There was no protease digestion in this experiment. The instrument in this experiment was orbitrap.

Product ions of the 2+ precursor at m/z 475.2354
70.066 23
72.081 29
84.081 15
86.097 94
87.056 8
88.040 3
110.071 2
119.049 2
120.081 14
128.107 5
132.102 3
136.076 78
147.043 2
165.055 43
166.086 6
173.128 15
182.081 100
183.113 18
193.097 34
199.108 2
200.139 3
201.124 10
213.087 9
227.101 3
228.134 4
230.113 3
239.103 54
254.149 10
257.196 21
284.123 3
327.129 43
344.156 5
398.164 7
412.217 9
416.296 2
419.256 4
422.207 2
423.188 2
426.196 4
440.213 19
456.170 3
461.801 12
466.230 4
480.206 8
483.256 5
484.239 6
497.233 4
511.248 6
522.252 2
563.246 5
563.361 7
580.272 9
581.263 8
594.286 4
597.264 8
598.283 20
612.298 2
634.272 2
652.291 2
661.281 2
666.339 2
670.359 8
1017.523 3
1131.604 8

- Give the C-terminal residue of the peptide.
  It is tyrosine (Y).

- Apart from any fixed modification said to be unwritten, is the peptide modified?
  No, there is none to report.

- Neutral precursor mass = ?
  Neutral mass: 948.456 Da; formula: (m/z − 1.00728) × 2.

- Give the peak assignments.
  m/z 70.066: imm(P)
m/z 72.081: imm(V)
m/z 86.097: imm(L/I)
m/z 87.056: imm(N)
m/z 88.040: imm(D)
m/z 136.076: imm(Y)
m/z 173.128: a2
m/z 182.081: y1
m/z 183.113: b2-H2O
m/z 200.139: internal-NL-CO
m/z 201.124: b2
m/z 213.087: internal-PD
m/z 228.134: internal-NL
m/z 239.103: y2
m/z 254.149: b3-H2O
m/z 284.123: internal-APD
m/z 327.129: internal-PDN
m/z 440.213: internal-PDNL
m/z 466.230: y4
m/z 484.239: b5
m/z 497.233: internal-PDNLG
m/z 563.246: y5-H2O
m/z 580.272: b6-H2O
m/z 598.283: b6
m/z 661.281: y6-NH3

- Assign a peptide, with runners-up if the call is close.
  VTAPDNLGY (99%)

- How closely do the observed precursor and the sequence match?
  Calc. m/z 475.2349, error +1.0 ppm.